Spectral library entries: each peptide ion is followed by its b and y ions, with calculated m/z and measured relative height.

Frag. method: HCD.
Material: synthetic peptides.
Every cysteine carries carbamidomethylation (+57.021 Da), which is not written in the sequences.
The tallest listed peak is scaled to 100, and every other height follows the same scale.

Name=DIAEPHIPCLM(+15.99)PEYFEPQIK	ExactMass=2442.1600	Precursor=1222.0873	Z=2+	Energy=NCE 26
  m/z (Th)      Abund annotation
================================
  485.3082         45         y4
  614.3508          4         y5
  663.3097         27         b6
  776.3937        100         b7
  890.9360          3      y14++
  924.4825          4         y7
 1007.9919         90      y16++
 1072.5132          3      y17++
 1108.0317          8      y18++
 1149.0345          4      b19++
 1150.5779         12         y9
 1164.5737         10      y19++
 1293.5966          8        b11
 1667.7808         33        y13
END

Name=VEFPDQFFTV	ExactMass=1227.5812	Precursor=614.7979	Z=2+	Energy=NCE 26
  m/z (Th)      Abund annotation
================================
  118.0863         31         y1
  219.1339        100         y2
  229.1183         77         b2
  376.1867         18         b3
  716.3250         18         b6
  853.4091         26         y7
  863.3934         67         b7
 1010.4618         34         b8
END

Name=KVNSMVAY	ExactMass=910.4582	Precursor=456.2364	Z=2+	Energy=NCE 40
  m/z (Th)      Abund annotation
================================
  182.0812        100         y1
  228.1707          2         b2
  253.1183         14         y2
  342.2136          3         b3
  429.2456          6         b4
  560.2861         12         b5
  659.3545          5         b6
  730.3916          1         b7
END

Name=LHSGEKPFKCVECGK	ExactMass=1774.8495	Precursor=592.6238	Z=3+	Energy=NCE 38
  m/z (Th)      Abund annotation
================================
  147.1128         24         y1
  204.1343         37         y2
  251.1503        100         b2
  338.1823         10         b3
  364.1649         46         y3
  493.2075         19         y4
  524.2463          5         b5
  562.7650         10       y9++
  592.2759         66         y5
  592.7977         29      b10++
  626.8125          6      y10++
  719.8445          5      y12++
  752.3066         21         y6
  763.3605         27      y13++
  880.4016         11         y7
 1027.4700          6         y8
 1124.5227         30         y9
END

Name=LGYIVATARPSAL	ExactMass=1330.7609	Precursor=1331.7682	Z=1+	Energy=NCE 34
  m/z (Th)      Abund annotation
================================
  171.1128          2         b2
  334.1761         50         b3
  387.2238         28         y4
  447.2602         25         b4
  543.3250          7         y5
  546.3286         14         b5
  614.3621         10         y6
  617.3657          9         b6
  715.4097          5         y7
  718.4134          5         b7
  786.4468          5         y8
  789.4505          5         b8
  885.5153          5         y9
  945.5516         47         b9
  998.5993          2        y10
 1129.6365          3        b11
 1161.6626          3        y11
 1200.6736         11        b12
 1218.6841        100        y12
END

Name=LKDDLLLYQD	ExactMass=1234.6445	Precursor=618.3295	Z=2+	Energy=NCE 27
  m/z (Th)      Abund annotation
================================
  134.0448          8         y1
  242.1863          8         b2
  262.1034         69         y2
  349.7078          1       b6++
  357.2133          4         b3
  406.2498          2       b7++
  425.1667         38         y3
  472.2402         10         b4
  487.7815          4       b8++
  538.2507         13         y4
  551.8108          3       b9++
  585.3243         25         b5
  651.3348          6         y5
  698.4083         61         b6
  764.4189          1         y6
  811.4924        100         b7
  974.5557         46         b8
 1102.6143          3         b9
 1122.5677          3         y9
END

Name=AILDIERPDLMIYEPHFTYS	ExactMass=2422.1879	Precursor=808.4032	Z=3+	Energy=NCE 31
  m/z (Th)      Abund annotation
================================
  106.0499          9         y1
  185.1284        100         b2
  269.1132         17         y2
  298.2125         14         b3
  413.2395         16         b4
  517.2293          5         y4
  568.8192          5      b10++
  634.3394          4      b11++
  654.2882         15         y5
  751.3409         80         y6
  811.4672          9         b7
  880.3835          9         y7
  884.9218          4      y14++
  949.4431          5      y15++
  953.9902          7      b16++
 1005.9851         16      y16++
 1023.5469         20         b9
 1043.4469         33         y8
 1063.4987         22      y17++
 1120.0406         35      y18++
 1136.6310         33        b10
 1156.5310         11         y9
 1267.6715         47        b11
 1380.7555          9        b12
 1400.6555          4        y11
END

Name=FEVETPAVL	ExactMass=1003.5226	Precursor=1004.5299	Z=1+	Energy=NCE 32
  m/z (Th)      Abund annotation
================================
  231.1703         32         y2
  277.1183         85         b2
  302.2074          6         y3
  376.1867         33         b3
  399.2602        100         y4
  500.3079         17         y5
  505.2293         18         b4
  606.2770         16         b5
  703.3297          4         b6
  774.3668         10         b7
  873.4352          4         b8
END